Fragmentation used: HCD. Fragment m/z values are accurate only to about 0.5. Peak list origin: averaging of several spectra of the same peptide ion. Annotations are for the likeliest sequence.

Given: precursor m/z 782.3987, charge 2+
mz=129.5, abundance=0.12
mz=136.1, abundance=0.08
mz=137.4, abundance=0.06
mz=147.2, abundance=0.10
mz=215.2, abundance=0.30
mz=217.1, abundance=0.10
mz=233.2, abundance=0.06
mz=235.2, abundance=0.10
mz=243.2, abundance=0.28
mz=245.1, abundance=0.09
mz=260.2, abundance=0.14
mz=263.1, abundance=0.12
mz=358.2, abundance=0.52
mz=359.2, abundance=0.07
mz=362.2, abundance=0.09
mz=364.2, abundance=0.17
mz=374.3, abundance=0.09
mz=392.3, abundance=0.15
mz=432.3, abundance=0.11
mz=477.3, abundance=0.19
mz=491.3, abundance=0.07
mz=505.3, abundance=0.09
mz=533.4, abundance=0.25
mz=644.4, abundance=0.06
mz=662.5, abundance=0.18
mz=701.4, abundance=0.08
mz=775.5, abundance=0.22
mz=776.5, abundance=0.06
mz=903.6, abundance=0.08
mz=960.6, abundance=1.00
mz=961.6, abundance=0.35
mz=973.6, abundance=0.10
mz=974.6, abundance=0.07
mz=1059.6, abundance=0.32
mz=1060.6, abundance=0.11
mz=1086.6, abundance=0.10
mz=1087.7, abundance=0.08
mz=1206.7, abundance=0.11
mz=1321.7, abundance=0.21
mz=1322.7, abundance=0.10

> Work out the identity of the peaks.
960.6 = y9+, 358.2 = b3+, 961.6 = y9+ iso1, 1059.6 = y10+, 215.2 = a2+, 243.2 = b2+, 533.4 = y5+, 775.5 = y7+, 1321.7 = y12+, 477.3 = a4+, 662.5 = y6+, 260.2 = y2+, 432.3 = y4+, 1060.6 = y10+ iso1, 1206.7 = y11+, 147.2 = y1+, 1322.7 = y12+ iso1, 505.3 = b4+, 903.6 = y8+, 359.2 = b3+ iso1, 776.5 = y7+ iso1

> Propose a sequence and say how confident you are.
- IEDFVGQLETGDLK 0.99